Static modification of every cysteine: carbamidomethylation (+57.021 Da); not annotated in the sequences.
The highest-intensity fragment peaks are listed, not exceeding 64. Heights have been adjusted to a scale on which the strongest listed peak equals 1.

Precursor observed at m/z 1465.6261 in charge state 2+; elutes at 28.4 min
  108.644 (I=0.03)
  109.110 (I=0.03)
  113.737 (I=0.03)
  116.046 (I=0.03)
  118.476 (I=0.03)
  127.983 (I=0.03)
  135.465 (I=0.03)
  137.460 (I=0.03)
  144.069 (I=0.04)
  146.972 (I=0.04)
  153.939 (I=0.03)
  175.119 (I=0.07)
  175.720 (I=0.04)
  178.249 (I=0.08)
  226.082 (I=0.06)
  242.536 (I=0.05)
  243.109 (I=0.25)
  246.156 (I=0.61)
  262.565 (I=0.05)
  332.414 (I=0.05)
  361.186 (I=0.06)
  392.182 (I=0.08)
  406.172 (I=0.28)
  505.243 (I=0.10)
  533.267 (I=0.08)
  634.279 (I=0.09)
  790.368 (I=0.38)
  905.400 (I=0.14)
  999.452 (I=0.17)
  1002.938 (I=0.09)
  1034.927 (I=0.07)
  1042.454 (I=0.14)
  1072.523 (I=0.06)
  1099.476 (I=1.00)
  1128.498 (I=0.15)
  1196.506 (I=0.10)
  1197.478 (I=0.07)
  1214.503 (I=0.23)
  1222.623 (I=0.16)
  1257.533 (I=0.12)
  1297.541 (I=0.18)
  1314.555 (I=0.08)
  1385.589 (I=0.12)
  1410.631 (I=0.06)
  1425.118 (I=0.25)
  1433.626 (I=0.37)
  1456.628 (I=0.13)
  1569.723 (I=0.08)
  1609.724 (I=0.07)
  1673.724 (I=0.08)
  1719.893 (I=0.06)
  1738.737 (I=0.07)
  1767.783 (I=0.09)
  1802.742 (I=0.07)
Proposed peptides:
  NQYVEIDHEEGAAIM[Oxidation]N[Deamidated]GHDEQATDAR [0.99]
Modifications: oxidation on M15 and deamidation on N16; Chemical formula: C119H180N36O49S; Calculated monoisotopic mass: 2929.2421 Da; Precursor error: -1.5 ppm; Measured neutral mass: 2929.238 Da; Order not shown by the fragments: N1-Q2, I6-D7, E20-Q21, A22-T23
Fragment assignments: 175.12: y1, 246.16: y2, 361.19: y3, 533.27: y5, 790.37: y7, 905.40: y8, 1042.45: y9, 1099.48: y10, 1214.50: y11, 1673.72: y16, 1802.74: y17, 1034.93: y19++, 243.11: b2, 406.17: b3, 505.24: b4, 634.28: b5, 999.45: b8, 1128.50: b9, 1257.53: b10, 1314.56: b11, 1385.59: b12, 1456.63: b13, 1569.72: b14, 1196.51: y11-H2O, 1197.48: y11-NH3, 1410.63: y13-CH4SO, 1609.72: y16-CH4SO, 1002.94: y19-CH4SO++, 226.08: b2-NH3, 1297.54: b11-NH3, 1767.78: b16-CH4SO, 1433.63: parent-CH4SO++, 392.18: internal YVE

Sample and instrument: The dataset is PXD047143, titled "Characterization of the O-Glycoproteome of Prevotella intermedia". The specimen is from Prevotella intermedia ATCC 25611 = DSM 20706. The sample: strain: ATCC 25611. Digest: trypsin. MS/MS acquired on Orbitrap Fusion Lumos.